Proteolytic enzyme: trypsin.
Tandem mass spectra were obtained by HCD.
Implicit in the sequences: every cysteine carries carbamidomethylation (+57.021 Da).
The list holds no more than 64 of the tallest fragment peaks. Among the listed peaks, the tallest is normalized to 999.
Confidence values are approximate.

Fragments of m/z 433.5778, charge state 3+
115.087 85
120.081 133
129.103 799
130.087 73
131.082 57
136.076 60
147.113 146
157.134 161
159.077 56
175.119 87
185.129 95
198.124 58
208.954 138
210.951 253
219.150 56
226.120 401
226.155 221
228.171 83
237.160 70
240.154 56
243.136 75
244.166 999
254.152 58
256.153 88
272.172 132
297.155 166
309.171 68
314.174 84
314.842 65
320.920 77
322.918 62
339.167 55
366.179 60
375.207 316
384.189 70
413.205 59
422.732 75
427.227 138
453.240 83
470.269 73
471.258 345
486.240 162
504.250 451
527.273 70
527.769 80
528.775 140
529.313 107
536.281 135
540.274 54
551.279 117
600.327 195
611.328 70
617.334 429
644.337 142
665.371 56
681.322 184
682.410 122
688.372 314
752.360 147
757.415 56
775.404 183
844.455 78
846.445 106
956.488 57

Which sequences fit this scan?
1. VKPQASALEMPK (99%)

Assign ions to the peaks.
y2+ (244.166), y1-H2O+ (129.103), y4+ (504.250), y5+ (617.334), internal-PQ (226.120), y3+ (375.207), y6+ (688.372), y2-H2O+ (226.155), y11++ (600.327), y7+ (775.404), internal-PQA (297.155), y4-H2O+ (486.240), internal-AL-CO (157.134), y1+ (147.113), y10++ (536.281), y8+ (846.445), internal-AL (185.129), internal-ALE (314.174), b2+ (228.171), y10-NH3++ (527.769), internal-LE (243.136), y1-NH3+ (130.087), y10-H2O++ (527.273), internal-PQAS (384.189), y5++ (309.171), b5-NH3++ (254.152), internal-PQ-CO (198.124), y9-H2O+ (956.488), internal-AS-CO (131.082), internal-AS (159.077)

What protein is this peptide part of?
Ethanolamine kinase 2 (ETNK2, Q9NVF9), residues 375 to 386.

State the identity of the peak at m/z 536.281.
m/z 536.281 is y10++: the last 10 residues (PQASALEMPK), charge 2+.

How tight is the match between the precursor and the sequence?
That is an error of +4.0 ppm, since the calculated m/z is 433.5761.